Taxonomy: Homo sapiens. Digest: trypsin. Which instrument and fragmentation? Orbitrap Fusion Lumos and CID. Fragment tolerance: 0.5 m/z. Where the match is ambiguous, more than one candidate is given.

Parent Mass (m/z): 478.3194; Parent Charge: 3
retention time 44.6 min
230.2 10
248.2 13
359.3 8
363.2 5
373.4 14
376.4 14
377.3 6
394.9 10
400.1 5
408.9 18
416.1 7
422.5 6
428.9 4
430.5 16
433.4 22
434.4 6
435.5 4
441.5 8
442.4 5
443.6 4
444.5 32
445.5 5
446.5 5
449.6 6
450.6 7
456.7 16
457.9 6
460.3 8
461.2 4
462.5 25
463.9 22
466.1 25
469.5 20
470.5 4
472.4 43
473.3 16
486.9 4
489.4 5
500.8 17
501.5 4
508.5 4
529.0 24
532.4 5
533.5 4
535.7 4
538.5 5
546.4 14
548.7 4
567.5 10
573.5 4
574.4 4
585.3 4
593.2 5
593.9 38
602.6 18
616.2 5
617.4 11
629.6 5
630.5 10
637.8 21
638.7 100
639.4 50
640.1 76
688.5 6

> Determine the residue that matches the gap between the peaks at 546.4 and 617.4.
Gap 71.0: alanine (A), residue mass 71.0.

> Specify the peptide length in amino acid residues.
8 amino acid residues.

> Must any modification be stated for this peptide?
Modified: yes (a TMT 6/10/11-plex tag on the N-terminus, a TMT 6/10/11-plex tag on K1 and a TMT 6/10/11-plex tag on K8).

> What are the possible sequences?
(tmt)-K(tmt)GTAALGK(tmt)
Conf.: 99%

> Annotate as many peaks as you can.
373.4 (b3++), 376.4 (y1), 408.9 (b4++), 433.4 (y2), 434.4 (y2 isotope), 444.5 (b5++), 472.4 (precursor-H2O+++), 500.8 (b6++), 546.4 (y3), 617.4 (y4), 688.5 (y5)

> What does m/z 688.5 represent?
Ion: y5. m/z: 688.5. Corresponds to the last 5 residues (AALGK), charge 1+.

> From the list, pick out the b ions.
b3, b4, b5 and b6.